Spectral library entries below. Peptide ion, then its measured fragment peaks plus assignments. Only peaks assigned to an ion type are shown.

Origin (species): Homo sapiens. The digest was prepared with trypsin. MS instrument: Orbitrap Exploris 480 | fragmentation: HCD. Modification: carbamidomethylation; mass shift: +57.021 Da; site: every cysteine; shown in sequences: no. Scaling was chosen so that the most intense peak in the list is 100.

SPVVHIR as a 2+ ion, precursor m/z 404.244
1) [110.071,25] immonium H
2) [157.097,41] a2
3) [169.133,21] internal PV-CO
4) [175.118,21] y1
5) [185.092,36] b2
6) [197.128,11] internal PV
7) [237.134,3] internal VH
8) [262.669,3] y4++
9) [266.150,7] b3-H2O
10) [284.159,24] b3
11) [288.203,8] y2
12) [312.203,8] y5++
13) [360.728,73] y6++
14) [383.232,6] b4
15) [395.243,4] precursor-H2O++
16) [425.260,60] y3
17) [524.328,100] y4
18) [623.398,91] y5
19) [720.450,9] y6
Confidence in the match: confident

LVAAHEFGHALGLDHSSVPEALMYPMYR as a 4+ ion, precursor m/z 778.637
1) [110.071,18] immonium H
2) [136.076,22] immonium Y
3) [185.164,13] a2
4) [213.160,9] b2
5) [227.103,14] internal PE
6) [283.640,18] y4++
7) [298.139,30] internal PEA
8) [469.218,8] y3
9) [481.741,7] b9++
10) [517.265,6] b10++
11) [552.616,9] b16+++
12) [566.275,100] y4
13) [635.806,24] y10++
14) [690.013,10] b20+++
15) [713.690,17] b21+++
16) [729.339,66] y5
17) [768.400,6] b7
18) [860.381,62] y6
19) [862.923,11] b17-H2O++
20) [863.423,20] b17-H2O++ M+1
21) [871.927,14] b17++
22) [912.465,38] b18-H2O++
23) [921.470,48] b18++
24) [973.466,20] y7
25) [1034.515,15] b20++
26) [1044.498,11] y8
27) [1070.038,34] b21++
28) [1070.537,52] b21++ M+1
29) [1126.569,21] b22++
30) [1173.560,6] y9
31) [1192.077,8] b23++
32) [1270.590,38] y10
33) [1431.731,7] b14
Confidence in the match: confident